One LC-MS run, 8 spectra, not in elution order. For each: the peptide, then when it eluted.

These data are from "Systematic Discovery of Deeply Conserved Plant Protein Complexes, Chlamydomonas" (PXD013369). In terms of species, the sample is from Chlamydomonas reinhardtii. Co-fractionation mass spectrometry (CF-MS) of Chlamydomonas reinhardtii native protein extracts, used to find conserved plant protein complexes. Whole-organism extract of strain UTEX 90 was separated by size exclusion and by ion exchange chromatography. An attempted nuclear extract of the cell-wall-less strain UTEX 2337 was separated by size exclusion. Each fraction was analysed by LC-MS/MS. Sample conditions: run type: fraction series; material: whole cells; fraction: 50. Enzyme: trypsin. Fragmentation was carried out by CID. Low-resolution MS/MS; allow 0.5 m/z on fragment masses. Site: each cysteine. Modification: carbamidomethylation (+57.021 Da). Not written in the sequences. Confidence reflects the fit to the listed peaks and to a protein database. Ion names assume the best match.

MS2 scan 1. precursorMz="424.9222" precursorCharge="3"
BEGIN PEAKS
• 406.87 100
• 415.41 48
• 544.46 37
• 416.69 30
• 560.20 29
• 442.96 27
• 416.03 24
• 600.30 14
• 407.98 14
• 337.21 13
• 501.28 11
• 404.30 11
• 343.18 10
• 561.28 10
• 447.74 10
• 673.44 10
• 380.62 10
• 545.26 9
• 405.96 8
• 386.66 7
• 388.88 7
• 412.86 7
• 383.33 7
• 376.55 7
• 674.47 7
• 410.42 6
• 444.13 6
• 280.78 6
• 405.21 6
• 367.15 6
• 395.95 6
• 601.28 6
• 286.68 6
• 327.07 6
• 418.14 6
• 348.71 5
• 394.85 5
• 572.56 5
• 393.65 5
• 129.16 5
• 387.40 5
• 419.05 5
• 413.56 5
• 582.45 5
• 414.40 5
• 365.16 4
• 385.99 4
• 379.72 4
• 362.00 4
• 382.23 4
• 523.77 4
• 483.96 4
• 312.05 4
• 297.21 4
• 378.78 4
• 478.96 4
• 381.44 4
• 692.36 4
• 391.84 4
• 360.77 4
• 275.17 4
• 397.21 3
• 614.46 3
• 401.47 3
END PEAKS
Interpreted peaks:
  275.17 y2 +KK
  404.30 y3 +E
  560.20 y5 +GV
  673.44 y6 +L
  337.21 y6++
  544.46 y10++
  405.96 y11+++ +K
  501.28 b5
  600.30 b6 +V
  561.28 y5 isotope
  601.28 b6 isotope
What it could be:
- GKDTVVLGVEKK	99%
Elution time: 15.9 minutes

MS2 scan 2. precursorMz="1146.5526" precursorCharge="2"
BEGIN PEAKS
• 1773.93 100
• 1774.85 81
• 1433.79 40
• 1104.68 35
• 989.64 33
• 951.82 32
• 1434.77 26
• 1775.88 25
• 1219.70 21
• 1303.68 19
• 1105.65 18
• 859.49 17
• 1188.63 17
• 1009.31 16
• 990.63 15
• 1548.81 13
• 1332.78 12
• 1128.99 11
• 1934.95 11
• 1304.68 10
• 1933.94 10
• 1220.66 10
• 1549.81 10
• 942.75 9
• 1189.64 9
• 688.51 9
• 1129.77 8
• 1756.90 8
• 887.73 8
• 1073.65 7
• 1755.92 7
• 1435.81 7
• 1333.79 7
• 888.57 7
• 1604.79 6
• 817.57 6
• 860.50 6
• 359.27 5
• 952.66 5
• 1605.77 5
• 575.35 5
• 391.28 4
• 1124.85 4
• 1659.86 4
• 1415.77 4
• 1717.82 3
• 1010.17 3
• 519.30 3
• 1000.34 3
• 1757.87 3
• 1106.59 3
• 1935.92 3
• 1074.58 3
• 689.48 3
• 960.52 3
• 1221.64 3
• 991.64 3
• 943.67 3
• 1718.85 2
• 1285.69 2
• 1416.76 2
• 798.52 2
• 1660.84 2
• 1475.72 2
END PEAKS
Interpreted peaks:
  359.27 y3 +ALR
  575.35 y5 +TD
  688.51 y6 +L
  817.57 y7 +E
  888.57 y8 +A
  989.64 y9 +T
  1104.68 y10 +D
  1219.70 y11 +D
  1332.78 y12 +I
  1433.79 y13 +T
  1548.81 y14 +D
  1773.93 y16 +PQ
  887.73 y16++
  951.82 y17++ +K
  1009.31 y18++ +D
  391.28 b3 +FQD
  519.30 b4 +K
  859.49 b7 +PQD
  960.52 b8 +T
  1073.65 b9 +I
  1188.63 b10 +D
  1303.68 b11 +D
  1475.72 b13 +TA
  1604.79 b14 +E
  1717.82 b15 +L
  1933.94 b17 +TD
  1415.77 y13-H2O
  1659.86 y15-NH3
  1755.92 y16-H2O
  942.75 y17-H2O++
  1285.69 b11-H2O
  689.48 y6 isotope
  860.50 b7 isotope
  990.63 y9 isotope
  1074.58 b9 isotope
  1105.65 y10 isotope
  1189.64 b10 isotope
  1220.66 y11 isotope
  1304.68 b11 isotope
  1333.79 y12 isotope
  1434.77 y13 isotope
  1549.81 y14 isotope
  1605.77 b14 isotope
  1660.84 y15-NH3 isotope
  1718.85 b15 isotope
  1774.85 y16 isotope
  1934.95 b17 isotope
What it could be:
- FQDKPQDTIDDTAELTDALR	99%
Elution time: 48.9 minutes

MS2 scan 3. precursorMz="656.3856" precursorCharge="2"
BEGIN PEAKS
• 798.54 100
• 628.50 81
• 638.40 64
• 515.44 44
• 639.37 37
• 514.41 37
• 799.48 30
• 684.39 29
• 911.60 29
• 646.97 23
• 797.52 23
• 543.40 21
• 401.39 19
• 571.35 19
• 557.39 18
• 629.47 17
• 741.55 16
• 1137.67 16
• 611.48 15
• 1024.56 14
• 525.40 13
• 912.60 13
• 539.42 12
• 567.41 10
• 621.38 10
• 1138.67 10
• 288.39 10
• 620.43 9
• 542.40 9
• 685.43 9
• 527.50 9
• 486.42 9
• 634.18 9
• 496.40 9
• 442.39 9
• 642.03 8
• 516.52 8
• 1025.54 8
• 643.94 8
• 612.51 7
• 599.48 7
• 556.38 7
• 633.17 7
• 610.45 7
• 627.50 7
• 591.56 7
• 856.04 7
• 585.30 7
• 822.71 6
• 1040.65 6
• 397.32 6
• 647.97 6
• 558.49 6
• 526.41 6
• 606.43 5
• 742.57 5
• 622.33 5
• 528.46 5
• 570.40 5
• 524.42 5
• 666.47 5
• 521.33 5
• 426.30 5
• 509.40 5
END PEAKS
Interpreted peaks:
  288.39 y2 +LR
  401.39 y3 +L
  515.44 y4 +N
  628.50 y5 +I
  741.55 y6 +I
  798.54 y7 +G
  1040.65 y9 +EI
  570.40 y10++ +V
  514.41 b5
  571.35 b6 +G
  684.39 b7 +I
  797.52 b8 +I
  1024.56 b10 +NL
  1137.67 b11 +L
  610.45 y5-H2O
  611.48 y5-NH3
  496.40 b5-H2O
  666.47 b7-H2O
  486.42 a5
  911.60 b9 or y8
  516.52 y4 isotope
  612.51 y5-NH3 isotope
  629.47 y5 isotope
  685.43 b7 isotope
  742.57 y6 isotope
  799.48 y7 isotope
  1025.54 b10 isotope
  1138.67 b11 isotope
What it could be:
- GDVEIGIINLLR	99%
Elution time: 56.7 minutes

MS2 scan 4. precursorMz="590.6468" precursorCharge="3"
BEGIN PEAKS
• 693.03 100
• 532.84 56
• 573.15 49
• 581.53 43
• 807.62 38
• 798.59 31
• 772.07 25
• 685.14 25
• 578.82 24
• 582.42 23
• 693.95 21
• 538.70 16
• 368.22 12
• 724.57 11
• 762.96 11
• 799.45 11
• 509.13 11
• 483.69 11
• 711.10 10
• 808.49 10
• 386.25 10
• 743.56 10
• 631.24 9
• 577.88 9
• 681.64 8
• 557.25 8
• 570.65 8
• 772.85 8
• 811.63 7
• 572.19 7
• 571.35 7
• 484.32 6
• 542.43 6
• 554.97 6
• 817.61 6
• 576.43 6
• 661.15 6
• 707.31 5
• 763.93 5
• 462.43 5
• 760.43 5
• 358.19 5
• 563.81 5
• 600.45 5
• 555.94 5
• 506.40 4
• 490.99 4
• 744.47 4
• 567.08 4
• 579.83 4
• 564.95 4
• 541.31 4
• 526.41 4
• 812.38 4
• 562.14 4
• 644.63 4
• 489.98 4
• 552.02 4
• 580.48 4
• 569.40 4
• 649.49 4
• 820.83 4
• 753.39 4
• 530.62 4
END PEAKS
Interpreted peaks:
  557.25 y12++
  693.03 y15++ +PSS
  743.56 y16++ +T
  772.07 y17++ +G
  807.62 y18++ +A
  386.25 b5
  798.59 b19++
  368.22 b5-H2O
  762.96 b18++ or y17-H2O++
What it could be:
- GVAGTPSSARPTSAVGAGAR	99%
Elution time: 18.0 minutes

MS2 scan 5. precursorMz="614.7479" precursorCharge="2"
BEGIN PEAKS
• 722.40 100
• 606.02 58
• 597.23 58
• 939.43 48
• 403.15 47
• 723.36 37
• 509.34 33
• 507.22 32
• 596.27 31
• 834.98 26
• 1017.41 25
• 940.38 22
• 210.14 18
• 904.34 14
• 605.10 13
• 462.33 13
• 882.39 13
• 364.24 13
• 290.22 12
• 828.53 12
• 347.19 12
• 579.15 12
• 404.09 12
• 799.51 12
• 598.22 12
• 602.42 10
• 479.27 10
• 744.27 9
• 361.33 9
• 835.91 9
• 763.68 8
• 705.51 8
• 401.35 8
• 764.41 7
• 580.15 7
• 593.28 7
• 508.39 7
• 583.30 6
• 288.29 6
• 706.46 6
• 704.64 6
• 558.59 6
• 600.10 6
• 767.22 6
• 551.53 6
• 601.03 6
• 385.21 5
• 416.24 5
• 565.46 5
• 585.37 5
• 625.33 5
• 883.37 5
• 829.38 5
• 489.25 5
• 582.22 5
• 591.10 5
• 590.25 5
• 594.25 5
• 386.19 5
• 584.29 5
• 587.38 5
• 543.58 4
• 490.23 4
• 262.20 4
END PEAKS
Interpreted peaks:
  361.33 y2 +WR
  462.33 y3 +T
  625.33 y4 +Y
  722.40 y5 +P
  882.39 y6 +C
  939.43 y7 +G
  290.22 b2 +CE
  347.19 b3 +G
  507.22 b4 +C
  767.22 b6 +PY
  489.25 b4-H2O
  262.20 a2
  606.02 prec-H2O++
  508.39 b4 isotope
  723.36 y5 isotope
  883.37 y6 isotope
  940.38 y7 isotope
What it could be:
- CEGCPYTWR	99%
Elution time: 31.4 minutes

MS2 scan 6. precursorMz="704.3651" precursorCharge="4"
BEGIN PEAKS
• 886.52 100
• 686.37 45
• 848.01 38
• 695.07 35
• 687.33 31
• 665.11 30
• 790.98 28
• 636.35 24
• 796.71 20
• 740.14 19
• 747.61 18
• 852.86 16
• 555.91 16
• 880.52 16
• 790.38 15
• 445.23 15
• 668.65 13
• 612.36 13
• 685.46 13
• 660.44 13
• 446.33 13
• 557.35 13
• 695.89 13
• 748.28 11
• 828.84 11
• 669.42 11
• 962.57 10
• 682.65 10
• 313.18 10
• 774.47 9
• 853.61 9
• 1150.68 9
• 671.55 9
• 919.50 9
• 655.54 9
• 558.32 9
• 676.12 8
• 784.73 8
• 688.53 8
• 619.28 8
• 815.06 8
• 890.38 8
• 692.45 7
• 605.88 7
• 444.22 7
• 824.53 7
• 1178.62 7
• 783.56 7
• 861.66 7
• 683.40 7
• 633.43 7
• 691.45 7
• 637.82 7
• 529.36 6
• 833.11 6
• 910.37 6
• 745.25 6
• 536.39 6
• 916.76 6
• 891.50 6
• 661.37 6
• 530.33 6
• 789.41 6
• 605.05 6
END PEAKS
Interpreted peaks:
  536.39 y4
  1150.68 y10
  676.12 y12++ +TV
  740.14 y14++ +GA
  796.71 y15++ +I
  747.61 y21+++
  828.84 y23+++ +DE
  848.01 y24+++ +G
  886.52 y25+++ +D
  612.36 b12++
  668.65 b13++ +I
  783.56 b16++ +GAT
  833.11 b17++ +V
  861.66 b18++ +G
  962.57 b20++ +SD
  313.18 b4-H2O
  774.47 b16-H2O++
  555.91 b11++ or b17+++
What it could be:
- SADGDEGGRHQLIGATVGSDNKLYIIK	99%
Elution time: 39.1 minutes

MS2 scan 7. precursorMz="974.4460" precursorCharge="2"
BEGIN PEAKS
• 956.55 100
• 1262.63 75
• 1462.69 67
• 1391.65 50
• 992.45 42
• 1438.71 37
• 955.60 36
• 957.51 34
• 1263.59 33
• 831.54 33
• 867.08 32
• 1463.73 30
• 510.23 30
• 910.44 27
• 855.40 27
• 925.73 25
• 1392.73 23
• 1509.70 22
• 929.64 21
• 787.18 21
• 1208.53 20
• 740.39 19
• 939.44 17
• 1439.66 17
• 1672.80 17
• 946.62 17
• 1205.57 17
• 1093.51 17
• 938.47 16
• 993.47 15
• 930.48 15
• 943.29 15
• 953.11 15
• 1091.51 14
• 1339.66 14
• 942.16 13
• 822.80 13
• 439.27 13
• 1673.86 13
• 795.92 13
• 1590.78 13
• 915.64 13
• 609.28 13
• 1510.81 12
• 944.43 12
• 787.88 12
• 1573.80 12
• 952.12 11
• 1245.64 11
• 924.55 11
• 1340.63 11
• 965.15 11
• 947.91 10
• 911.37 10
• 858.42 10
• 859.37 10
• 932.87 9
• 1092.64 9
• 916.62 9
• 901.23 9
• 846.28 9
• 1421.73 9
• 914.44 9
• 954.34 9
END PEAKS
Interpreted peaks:
  439.27 y3 +YEK
  510.23 y4 +A
  609.28 y5 +V
  740.39 y6 +M
  855.40 y7 +D
  992.45 y8 +H
  1091.51 y9 +V
  1205.57 y10 +N
  1262.63 y11 +G
  1391.65 y12 +E
  1462.69 y13 +A
  1590.78 y14 +Q
  795.92 y14++
  831.54 y15++ +A
  867.08 y16++ +A
  956.55 b10
  1093.51 b11 +H
  1208.53 b12 +D
  1339.66 b13 +M
  1438.71 b14 +V
  1509.70 b15 +A
  1672.80 b16 +Y
  938.47 b10-H2O
  939.44 b10-NH3
  1421.73 b14-NH3
  957.51 b10 isotope
  993.47 y8 isotope
  1092.64 y9 isotope
  1263.59 y11 isotope
  1340.63 b13 isotope
  1392.73 y12 isotope
  1439.66 b14 isotope
  1463.73 y13 isotope
  1510.81 b15 isotope
  1673.86 b16 isotope
What it could be:
- TNAAQAEGNVHDMVAYEK	99%
Elution time: 31.3 minutes

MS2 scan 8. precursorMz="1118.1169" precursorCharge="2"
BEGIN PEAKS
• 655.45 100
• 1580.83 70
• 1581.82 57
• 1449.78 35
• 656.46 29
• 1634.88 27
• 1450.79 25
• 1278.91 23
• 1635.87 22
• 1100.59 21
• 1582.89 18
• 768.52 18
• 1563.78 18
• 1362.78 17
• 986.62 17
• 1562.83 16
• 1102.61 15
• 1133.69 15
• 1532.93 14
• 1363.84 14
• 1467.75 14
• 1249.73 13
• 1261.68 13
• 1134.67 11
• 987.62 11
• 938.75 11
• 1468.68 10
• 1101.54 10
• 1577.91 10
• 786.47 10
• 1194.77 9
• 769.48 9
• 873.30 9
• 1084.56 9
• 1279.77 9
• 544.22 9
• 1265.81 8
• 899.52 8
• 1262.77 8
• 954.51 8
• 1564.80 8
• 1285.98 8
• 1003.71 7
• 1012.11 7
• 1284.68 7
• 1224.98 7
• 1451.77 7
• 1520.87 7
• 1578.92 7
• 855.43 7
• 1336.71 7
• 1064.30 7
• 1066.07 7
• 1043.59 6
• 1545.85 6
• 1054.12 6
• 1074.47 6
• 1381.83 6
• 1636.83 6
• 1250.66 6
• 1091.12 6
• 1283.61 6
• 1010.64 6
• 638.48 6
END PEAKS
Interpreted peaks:
  655.45 y6
  768.52 y7 +I
  899.52 y8 +M
  986.62 y9 +S
  1133.69 y10 +F
  1261.68 y11 +Q
  1362.78 y12 +T
  1449.78 y13 +S
  1520.87 y14 +A
  1577.91 y15 +G
  1634.88 y16 +G
  938.75 y18++ +LQ
  1012.11 y19++ +F
  786.47 b8
  1102.61 b11 +STQ
  1249.73 b12 +F
  1336.71 b13 +S
  1467.75 b14 +M
  1580.83 b15 +I
  638.48 y6-NH3
  855.43 b9-H2O
  1084.56 b11-H2O
  1562.83 b15-H2O
  1563.78 b15-NH3
  656.46 y6 isotope
  987.62 y9 isotope
  1134.67 y10 isotope
  1250.66 b12 isotope
  1262.77 y11 isotope
  1363.84 y12 isotope
  1450.79 y13 isotope
  1468.68 b14 isotope
  1564.80 b15-NH3 isotope
  1578.92 y15 isotope
  1581.82 b15 isotope
  1635.87 y16 isotope
What it could be:
- VLFLQGGASTQFSMIPLNLAK	99%
Elution time: 58.4 minutes